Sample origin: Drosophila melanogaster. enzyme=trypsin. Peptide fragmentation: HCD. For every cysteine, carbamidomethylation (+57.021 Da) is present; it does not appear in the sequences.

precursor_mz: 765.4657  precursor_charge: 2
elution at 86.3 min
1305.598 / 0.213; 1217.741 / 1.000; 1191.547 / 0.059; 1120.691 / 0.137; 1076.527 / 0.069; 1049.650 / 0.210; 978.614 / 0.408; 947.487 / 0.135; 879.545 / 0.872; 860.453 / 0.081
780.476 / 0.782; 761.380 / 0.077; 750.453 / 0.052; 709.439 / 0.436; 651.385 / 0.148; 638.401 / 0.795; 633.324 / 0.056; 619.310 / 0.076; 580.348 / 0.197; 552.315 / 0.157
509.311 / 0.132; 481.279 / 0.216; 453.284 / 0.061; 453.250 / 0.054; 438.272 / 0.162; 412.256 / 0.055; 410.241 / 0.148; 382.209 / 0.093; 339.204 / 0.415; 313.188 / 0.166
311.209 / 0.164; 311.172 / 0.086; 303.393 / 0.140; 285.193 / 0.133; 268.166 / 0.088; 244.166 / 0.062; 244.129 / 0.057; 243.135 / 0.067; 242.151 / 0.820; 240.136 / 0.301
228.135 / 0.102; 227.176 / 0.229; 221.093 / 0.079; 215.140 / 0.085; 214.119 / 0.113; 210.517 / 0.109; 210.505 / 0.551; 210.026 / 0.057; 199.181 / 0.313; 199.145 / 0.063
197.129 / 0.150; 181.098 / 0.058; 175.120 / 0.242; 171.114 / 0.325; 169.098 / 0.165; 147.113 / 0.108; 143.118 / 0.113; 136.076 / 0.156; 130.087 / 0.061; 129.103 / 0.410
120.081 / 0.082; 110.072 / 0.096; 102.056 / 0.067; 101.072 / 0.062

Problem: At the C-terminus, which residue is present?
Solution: R (arginine).

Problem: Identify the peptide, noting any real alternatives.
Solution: VAAAPAAVVAAPAPVVR
Est. probability: 99%
Lower-ranked matches: nothing close

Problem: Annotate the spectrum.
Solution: 175.120: y1 | 638.401: y6 | 709.439: y7 | 780.476: y8 | 879.545: y9 | 978.614: y10 | 1049.650: y11 | 1120.691: y12 | 1217.741: y13 | 171.114: b2 | 242.151: b3 | 313.188: b4 | 410.241: b5 | 481.279: b6 | 552.315: b7 | 651.385: b8 | 750.453: b9 | 453.284: y4-NH3 | 143.118: a2 | 285.193: a4 | 169.098: int AP | 197.129: int PV | 199.145: int VV | 214.119: int AAA | 240.136: int AAP | 268.166: int APV | 311.172: int AAAP | 339.204: int PAAV | 438.272: int PAAVV | 509.311: int PAAVVA

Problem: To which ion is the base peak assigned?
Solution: Peak m/z 1217.741 -> y13: the last 13 residues (PAAVVAAPAPVVR), charge 1+.

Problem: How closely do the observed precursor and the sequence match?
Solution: Calculated m/z 765.4618 implies an error of +5.2 ppm.

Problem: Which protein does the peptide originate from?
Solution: RE04513p (Ccp84Ag, Q8MRD2), residues 122 to 138.

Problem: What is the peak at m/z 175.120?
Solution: mz=175.120; ion=y1; description=the last residue (R), charge 1+